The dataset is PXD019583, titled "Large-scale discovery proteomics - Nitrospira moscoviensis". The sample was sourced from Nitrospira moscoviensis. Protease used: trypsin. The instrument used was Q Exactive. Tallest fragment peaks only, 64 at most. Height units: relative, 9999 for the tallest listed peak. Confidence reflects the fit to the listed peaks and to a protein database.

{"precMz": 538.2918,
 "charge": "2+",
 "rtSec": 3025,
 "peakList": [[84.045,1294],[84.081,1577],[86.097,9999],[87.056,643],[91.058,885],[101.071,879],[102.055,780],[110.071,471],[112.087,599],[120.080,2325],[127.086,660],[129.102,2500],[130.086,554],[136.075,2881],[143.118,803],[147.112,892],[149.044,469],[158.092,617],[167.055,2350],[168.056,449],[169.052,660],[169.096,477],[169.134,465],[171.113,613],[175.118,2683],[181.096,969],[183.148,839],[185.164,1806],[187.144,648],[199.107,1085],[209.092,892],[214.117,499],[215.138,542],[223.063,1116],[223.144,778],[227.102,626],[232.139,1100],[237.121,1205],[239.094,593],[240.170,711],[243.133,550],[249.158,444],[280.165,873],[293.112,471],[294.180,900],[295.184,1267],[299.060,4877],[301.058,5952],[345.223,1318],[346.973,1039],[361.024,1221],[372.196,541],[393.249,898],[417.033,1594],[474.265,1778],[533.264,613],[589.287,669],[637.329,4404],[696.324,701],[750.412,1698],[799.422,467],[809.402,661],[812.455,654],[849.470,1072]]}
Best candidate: EPVIYEIGR
Confidence: almost certain, 99%
Formula: C49H78N12O15
Precursor mass error: -1.8 ppm
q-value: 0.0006
Source protein: NIL domain-containing protein (NITMOv2_2401, A0A0K2GCX8)
Location: 17-25
Explained peaks: {"E-H2O immonium": 84.05, "L/I immonium": 86.10, "a1": 102.06, "R-NH3 immonium": 112.09, "Y immonium": 136.08, "y1-NH3": 158.09, "y1": 175.12, "a2": 199.11, "b2-H2O": 209.09, "b2": 227.10, "y2": 232.14, "y3": 345.22, "y4": 474.27, "y5": 637.33, "y6": 750.41}